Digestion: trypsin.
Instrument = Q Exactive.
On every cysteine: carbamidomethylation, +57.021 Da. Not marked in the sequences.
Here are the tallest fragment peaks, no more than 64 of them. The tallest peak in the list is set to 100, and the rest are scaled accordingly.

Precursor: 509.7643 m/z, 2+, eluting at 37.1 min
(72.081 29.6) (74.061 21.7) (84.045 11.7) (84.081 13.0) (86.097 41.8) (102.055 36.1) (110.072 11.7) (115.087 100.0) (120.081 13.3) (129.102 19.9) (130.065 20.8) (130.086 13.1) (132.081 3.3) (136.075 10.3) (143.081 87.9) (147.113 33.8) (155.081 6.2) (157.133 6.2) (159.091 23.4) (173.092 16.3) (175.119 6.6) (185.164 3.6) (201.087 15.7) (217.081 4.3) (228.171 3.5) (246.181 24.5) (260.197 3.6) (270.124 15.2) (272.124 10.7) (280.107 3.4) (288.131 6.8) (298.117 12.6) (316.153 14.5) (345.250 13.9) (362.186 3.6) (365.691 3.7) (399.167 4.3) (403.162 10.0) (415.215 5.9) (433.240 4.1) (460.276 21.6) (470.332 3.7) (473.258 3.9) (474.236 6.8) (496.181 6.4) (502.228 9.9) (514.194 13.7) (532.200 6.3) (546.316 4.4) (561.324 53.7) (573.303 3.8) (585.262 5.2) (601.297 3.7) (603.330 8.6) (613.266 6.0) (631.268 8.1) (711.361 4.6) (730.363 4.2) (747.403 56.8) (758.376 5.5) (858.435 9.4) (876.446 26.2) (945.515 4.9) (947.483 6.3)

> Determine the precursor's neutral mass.
(m/z − 1.00728) × 2 = 1017.514 Da.

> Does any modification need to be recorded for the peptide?
Modifications to report: none.

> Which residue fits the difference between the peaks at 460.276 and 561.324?
The interval measures 101.048 and matches threonine (T), residue mass 101.048.

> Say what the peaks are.
147.113 is y1 +K; 246.181 is y2 +V; 345.250 is y3 +V; 460.276 is y4 +D; 561.324 is y5 +T; 747.403 is y6 +W; 876.446 is y7 +E; 947.483 is y8 +A; 143.081 is b2 +AA; 272.124 is b3 +E; 129.102 is y1-H2O; 130.086 is y1-NH3; 228.171 is y2-H2O; 365.691 is y6-NH3(2+); 858.435 is y7-H2O; 115.087 is a2; 173.092 is int(AE-CO); 201.087 is int(AE); 217.081 is int(TD); 316.153 is int(TDV); 403.162 is int(WTD); 502.228 is int(WTDV); 532.200 is int(EWTD); 72.081 is imm V; 74.061 is imm T; 84.045 is imm E-H2O; 84.081 is imm K-NH3; 102.055 is imm E; 159.091 is imm W

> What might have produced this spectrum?
1. AAEWTDVVK	99%